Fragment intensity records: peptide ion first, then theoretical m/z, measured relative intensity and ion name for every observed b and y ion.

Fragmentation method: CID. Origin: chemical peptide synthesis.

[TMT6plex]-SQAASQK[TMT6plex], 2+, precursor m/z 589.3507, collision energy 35
#1 317.2022/35 b1
#2 331.7054/1 y4^2+
#3 376.2757/63 y1
#4 445.2608/50 b2
#5 504.3343/32 y2
#6 516.2979/100 b3
#7 591.3663/3 y3
#8 662.4034/74 y4
#9 674.3671/31 b5
#10 733.4406/73 y5
#11 802.4257/36 b6
#12 861.4991/44 y6

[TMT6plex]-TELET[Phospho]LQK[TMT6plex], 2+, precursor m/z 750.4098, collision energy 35
#1 331.2179/14 b1
#2 376.2757/65 y1
#3 460.2605/29 b2
#4 504.3343/31 y2
#5 573.3445/18 b3
#6 585.3044/3 y7^2+
#7 617.4184/100 y3
#8 798.4324/14 y4
#9 883.4011/5 b5
#10 927.4750/23 y5
#11 996.4852/2 b6
#12 1040.5591/14 y6
#13 1124.5438/29 b7
#14 1169.6017/2 y7

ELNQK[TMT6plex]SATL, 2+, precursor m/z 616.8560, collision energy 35
#1 233.1496/18 y2
#2 243.1339/3 b2
#3 304.1867/2 y3
#4 357.1768/3 b3
#5 374.7419/1 y5^2+
#6 391.2187/6 y4
#7 421.7503/5 b5^2+
#8 438.7712/5 y6^2+
#9 465.2663/3 b6^2+
#10 485.2354/6 b4
#11 495.7927/28 y7^2+
#12 500.7849/35 b7^2+
#13 551.3087/100 b8^2+
#14 552.3347/39 y8^2+
#15 748.4766/10 y5
#16 842.4933/20 b5
#17 876.5352/4 y6
#18 929.5254/4 b6
#19 990.5781/3 y7
#20 1000.5625/23 b7

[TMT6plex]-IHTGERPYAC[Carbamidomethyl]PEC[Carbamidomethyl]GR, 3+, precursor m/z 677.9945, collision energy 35
#1 232.1404/2 y2
#2 240.6602/1 b2^2+
#3 261.1105/3 y4^2+
#4 291.1841/1 b3^2+
#5 309.6368/1 y5^2+
#6 319.6948/1 b4^2+
#7 343.2543/23 b1
#8 384.2161/4 b5^2+
#9 389.6522/2 y6^2+
#10 392.1711/28 y3
#11 425.1707/2 y7^2+
#12 462.2667/45 b6^2+
#13 480.3132/14 b2
#14 506.7024/3 y8^2+
#15 510.7930/2 b7^2+
#16 521.2137/3 y4
#17 555.2288/9 y9^2+
#18 581.3608/8 b3
#19 592.3247/9 b8^2+
#20 618.2664/27 y5
#21 627.8433/12 b9^2+
#22 633.2794/41 y10^2+
#23 638.3823/11 b4
#24 697.8006/6 y11^2+
#25 707.8586/28 b10^2+
#26 726.3113/17 y12^2+
#27 756.3849/5 b11^2+
#28 767.4249/21 b5
#29 776.8352/31 y13^2+
#30 778.2971/28 y6
#31 820.9062/71 b12^2+
#32 845.3647/100 y14^2+
#33 849.3342/14 y7
#34 900.9216/5 b13^2+
#35 923.5260/4 b6
#36 929.4323/29 b14^2+
#37 1012.3975/5 y8
#38 1109.4503/33 y9